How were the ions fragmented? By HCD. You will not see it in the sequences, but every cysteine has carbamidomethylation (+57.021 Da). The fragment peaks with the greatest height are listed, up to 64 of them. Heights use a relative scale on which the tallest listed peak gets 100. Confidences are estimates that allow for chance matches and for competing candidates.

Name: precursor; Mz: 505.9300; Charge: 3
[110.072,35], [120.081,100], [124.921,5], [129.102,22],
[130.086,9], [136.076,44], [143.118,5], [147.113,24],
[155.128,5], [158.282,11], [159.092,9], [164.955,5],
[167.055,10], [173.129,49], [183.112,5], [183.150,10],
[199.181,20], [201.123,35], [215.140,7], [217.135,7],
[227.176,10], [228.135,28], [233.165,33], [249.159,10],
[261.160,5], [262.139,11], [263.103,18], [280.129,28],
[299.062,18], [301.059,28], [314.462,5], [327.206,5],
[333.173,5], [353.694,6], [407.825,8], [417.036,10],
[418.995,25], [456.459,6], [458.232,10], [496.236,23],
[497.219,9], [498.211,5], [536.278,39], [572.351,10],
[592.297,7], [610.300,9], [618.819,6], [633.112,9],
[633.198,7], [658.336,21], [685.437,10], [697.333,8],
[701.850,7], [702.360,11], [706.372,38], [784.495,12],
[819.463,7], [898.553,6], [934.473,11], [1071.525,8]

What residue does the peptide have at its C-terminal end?
Lysine, K.

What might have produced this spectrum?
ISPFHDIPIYADK
Conf.: probable

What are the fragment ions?
110.072 -> imm H | 120.081 -> imm F | 129.102 -> y1-H2O | 130.086 -> y1-NH3 | 136.076 -> imm Y | 147.113 -> y1 | 173.129 -> a2 | 183.112 -> b2-H2O | 201.123 -> b2 | 262.139 -> y2 | 333.173 -> y3 | 353.694 -> y6++ | 496.236 -> y4 | 536.278 -> y9++ | 592.297 -> y5-NH3 | 610.300 -> int PFHDI | 618.819 -> b11-H2O++ | 658.336 -> y11++ | 697.333 -> b6 | 701.850 -> y12++ | 706.372 -> y6 | 819.463 -> y7 | 934.473 -> y8

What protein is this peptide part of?
Inorganic pyrophosphatase (PPA1, Q15181), residues 29 to 41.

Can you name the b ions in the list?
b2 and b6.

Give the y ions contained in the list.
y1, y2, y3, y4, y6, y7, y8, y9, y11 and y12.